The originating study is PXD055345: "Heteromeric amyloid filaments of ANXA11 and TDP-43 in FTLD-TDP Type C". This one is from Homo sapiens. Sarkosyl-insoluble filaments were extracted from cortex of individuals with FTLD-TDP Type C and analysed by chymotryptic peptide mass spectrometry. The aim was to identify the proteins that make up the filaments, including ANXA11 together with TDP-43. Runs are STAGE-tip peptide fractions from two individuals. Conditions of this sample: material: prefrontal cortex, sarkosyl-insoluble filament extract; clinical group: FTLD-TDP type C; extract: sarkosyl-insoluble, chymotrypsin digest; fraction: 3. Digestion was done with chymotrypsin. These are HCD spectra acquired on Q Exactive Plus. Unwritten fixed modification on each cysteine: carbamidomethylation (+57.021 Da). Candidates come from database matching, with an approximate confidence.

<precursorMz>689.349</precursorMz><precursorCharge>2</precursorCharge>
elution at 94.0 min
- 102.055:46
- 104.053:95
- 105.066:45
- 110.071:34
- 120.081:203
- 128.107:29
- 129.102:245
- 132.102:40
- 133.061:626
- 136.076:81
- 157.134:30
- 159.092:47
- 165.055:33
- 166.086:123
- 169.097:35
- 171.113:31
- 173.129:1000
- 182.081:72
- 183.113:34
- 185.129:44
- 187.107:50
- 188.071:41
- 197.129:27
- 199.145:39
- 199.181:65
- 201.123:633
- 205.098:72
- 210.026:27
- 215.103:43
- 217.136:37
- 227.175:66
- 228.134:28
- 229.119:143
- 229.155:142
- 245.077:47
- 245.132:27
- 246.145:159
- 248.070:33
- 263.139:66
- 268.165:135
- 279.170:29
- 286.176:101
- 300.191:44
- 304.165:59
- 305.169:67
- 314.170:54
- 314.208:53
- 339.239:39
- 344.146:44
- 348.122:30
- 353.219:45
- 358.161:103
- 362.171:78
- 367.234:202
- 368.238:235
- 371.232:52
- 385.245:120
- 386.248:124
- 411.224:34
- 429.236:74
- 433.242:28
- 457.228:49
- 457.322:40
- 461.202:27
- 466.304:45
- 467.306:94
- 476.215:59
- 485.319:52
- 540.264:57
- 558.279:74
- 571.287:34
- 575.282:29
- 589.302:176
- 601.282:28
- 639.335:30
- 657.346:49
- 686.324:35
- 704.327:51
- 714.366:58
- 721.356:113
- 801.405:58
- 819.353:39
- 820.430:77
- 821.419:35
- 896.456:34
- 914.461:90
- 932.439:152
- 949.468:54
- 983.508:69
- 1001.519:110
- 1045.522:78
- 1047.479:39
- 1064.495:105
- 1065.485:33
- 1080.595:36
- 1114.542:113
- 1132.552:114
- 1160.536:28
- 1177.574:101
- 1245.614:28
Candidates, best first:
* SILDEVKESMIN | 99%
Modified residues: none | Calculated monoisotopic mass: 1376.6857 Da | Explained intensity: 53% | Cleavages seen: 8 of 11 | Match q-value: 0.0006 | Protein: FSD1-like protein (FSD1L, Q9BXM9) | Residues: 88-99 | Species: Homo sapiens | Stretches of unproven order: S1-I2, K7-S9
Fragment annotation: a2 = 173.129, b2 = 201.123, y1 = 133.061, y2 = 246.145, y8-NH3 = 932.439, y2-NH3 = 229.119, b10 = 1132.552, b10-H2O = 1114.542, y6 = 721.356, b9 = 1001.519, y9 = 1064.495, internal LDE = 358.161, y10 = 1177.574, immonium M = 104.053, y7 = 820.430, b5 = 558.279, b4 = 429.236, b9-H2O = 983.508, internal IL = 227.175, internal IL-CO = 199.181, internal KESM = 476.215, b5-H2O = 540.264, y8 = 949.468, b3 = 314.208, y6-NH3 = 704.327, b6 = 657.346, internal LDEV = 457.228, internal DE = 245.077, immonium E = 102.055, internal DEV = 344.146, internal MI-CO = 217.136, b4-H2O = 411.224, b2-H2O = 183.113, b6-H2O = 639.335, internal ESM = 348.122, y2-H2O = 228.134, internal MI = 245.132